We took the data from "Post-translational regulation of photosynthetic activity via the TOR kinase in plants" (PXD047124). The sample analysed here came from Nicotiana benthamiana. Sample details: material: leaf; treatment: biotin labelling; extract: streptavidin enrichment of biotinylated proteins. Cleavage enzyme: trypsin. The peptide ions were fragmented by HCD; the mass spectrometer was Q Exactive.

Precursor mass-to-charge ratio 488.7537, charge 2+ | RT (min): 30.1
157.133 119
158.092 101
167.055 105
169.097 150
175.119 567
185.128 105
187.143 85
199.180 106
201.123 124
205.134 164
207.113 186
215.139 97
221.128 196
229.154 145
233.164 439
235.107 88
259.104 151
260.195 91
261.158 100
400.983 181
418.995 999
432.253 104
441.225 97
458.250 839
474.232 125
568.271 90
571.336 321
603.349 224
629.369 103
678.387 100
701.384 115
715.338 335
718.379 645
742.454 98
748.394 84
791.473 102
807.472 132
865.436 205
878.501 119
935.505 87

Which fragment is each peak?
y3 at 458.250; y1 at 175.119; y4 at 571.336; b3 at 259.104; y5-NH3 at 701.384; y1-NH3 at 158.092; y3-NH3 at 441.225

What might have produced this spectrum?
SGNFLPWR (98%)